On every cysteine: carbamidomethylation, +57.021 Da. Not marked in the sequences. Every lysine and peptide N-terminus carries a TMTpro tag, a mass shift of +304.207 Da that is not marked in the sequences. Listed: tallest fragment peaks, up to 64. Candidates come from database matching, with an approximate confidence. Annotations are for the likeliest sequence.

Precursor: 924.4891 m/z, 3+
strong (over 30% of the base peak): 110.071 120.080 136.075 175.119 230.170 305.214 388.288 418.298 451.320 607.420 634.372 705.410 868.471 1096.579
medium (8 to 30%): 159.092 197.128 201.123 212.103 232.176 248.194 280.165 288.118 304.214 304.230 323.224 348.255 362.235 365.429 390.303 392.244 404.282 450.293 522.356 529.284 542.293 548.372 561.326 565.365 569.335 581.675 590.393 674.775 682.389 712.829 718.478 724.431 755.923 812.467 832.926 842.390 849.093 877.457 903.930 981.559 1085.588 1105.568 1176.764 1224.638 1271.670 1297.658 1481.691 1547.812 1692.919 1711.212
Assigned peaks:
mz,ion
175.119,y1 +R
607.420,y2 +K
304.214,y2^2+
1085.588,y6
1271.670,y7 +W
1547.812,y9 +YL
418.298,b1 +I
634.372,b3 +TD
705.410,b4 +A
868.471,b5 +Y
981.559,b6 +L
1096.579,b7 +D
1224.638,b8 +Q
590.393,y2-NH3
390.303,a1
288.118,internal-TDA
136.075,imm(Y)
159.092,imm(W)
305.214,tag ion
Sequences that fit:
#1 ITDAYLDQYLWYEADKR, confident, 99%
Share of listed intensity explained: 48%; Cleavages seen: 11 of 16; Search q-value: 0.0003; Source protein: Pre-mRNA-processing-splicing factor 8 (Prpf8, Q99PV0); Protein positions: 917-933; Organism: Mus musculus; Observed mass: 2770.445 Da; Order not shown by the fragments: T2-D3, Y9-L10, Y12-D15

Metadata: The specimen is from Mus musculus. Sample details: material: chondrocytes; extract: total protein (unenriched); fraction: 06. Digest: trypsin. Source instrument: Orbitrap Fusion Lumos.